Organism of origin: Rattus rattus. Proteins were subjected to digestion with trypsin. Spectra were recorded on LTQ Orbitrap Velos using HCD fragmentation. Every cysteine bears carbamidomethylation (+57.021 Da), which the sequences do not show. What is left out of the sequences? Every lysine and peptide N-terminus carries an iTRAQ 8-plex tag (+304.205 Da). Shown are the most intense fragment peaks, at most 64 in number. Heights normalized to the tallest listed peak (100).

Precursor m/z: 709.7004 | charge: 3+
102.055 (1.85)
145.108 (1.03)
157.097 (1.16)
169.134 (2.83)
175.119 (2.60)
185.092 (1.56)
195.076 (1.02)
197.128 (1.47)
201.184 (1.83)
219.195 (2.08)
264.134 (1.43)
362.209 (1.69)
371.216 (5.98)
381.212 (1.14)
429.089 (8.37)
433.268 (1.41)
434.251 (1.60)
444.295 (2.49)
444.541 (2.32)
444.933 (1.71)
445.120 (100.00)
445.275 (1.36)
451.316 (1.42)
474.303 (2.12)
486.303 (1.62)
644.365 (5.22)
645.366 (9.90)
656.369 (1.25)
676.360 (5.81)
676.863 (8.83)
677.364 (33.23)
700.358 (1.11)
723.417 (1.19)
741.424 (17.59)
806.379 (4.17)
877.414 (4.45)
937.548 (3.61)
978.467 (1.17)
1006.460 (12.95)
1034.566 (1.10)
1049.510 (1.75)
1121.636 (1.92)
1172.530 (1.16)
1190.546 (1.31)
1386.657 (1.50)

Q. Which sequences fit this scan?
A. {"ENEEAEPSPVPGTPTLR": "confident"}

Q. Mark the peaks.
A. 102.055 (immonium E), 175.119 (y1), 362.209 (y7-H2O(2+)), 371.216 (y7(2+)), 381.212 (int PSPV), 434.251 (b1), 486.303 (y4), 644.365 (y6), 723.417 (y7-H2O), 741.424 (y7), 806.379 (b4), 877.414 (b5), 937.548 (y9), 978.467 (a6), 1006.460 (b6), 1121.636 (y11), 1172.530 (b8-H2O), 1190.546 (b8), 1386.657 (b10)

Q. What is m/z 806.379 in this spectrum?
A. Identity of m/z 806.379: b4 - the first 4 residues (ENEE), charge 1+.